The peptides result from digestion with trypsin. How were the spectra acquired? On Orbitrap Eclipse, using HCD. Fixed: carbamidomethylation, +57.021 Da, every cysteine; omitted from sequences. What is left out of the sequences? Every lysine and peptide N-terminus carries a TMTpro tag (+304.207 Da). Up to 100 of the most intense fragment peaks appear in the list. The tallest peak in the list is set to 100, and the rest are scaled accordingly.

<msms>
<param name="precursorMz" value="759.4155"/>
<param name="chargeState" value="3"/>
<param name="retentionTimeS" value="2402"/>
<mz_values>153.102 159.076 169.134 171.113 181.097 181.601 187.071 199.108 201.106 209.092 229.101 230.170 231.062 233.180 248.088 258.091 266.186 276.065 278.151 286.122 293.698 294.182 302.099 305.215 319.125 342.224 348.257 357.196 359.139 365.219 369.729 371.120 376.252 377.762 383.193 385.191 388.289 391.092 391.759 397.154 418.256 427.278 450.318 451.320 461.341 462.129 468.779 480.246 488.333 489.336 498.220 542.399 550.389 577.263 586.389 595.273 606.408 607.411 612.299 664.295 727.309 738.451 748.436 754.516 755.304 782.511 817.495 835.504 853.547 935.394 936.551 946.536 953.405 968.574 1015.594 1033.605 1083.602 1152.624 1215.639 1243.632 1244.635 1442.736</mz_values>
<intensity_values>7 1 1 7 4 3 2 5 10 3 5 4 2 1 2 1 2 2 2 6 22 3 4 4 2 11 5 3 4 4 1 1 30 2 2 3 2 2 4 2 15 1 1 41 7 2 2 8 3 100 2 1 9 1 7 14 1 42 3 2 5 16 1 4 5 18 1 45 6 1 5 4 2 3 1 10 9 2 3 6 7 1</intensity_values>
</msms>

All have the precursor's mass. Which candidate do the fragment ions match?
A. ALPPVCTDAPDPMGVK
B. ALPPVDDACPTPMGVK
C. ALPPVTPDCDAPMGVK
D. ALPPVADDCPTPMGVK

ALPPVADDCPTPMGVK, labeled D.

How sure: 0.99
Ions assigned: {"y1 +K": 451.320, "y2 +V": 550.389, "y3 +G": 607.411, "y4 +M": 738.451, "y4(2+)": 369.729, "y5 +P": 835.504, "y5(2+)": 418.256, "y6 +T": 936.551, "y6(2+)": 468.779, "y7 +P": 1033.605, "b1 +A": 376.252, "b2 +L": 489.336, "b3 +P": 586.389, "b5 +PV": 782.511, "b6 +A": 853.547, "b7 +D": 968.574, "b8 +D": 1083.602, "b9 +C": 1243.632, "y7-H2O": 1015.594, "a1": 348.257, "a2": 461.341, "a5": 754.516, "a9": 1215.639, "int AD-CO": 159.076, "int VA": 171.113, "int PT-H2O": 181.097, "int AD": 187.071, "int PT": 199.108, "int PM-CO": 201.106, "int PM": 229.101, "int DD": 231.062, "int CP": 258.091, "int DC": 276.065, "int PMG": 286.122, "int PPV": 294.182, "int ADD": 302.099, "int CPT": 359.139, "int PPVA": 365.219, "int PVAD": 383.193, "int PMGV": 385.191, "int DDC": 391.092, "int ADDC": 462.129, "int PPVAD": 480.246, "int PVADD": 498.220, "int PPVADD": 595.273, "whole tag": 305.215, "b9 M+1": 1244.635}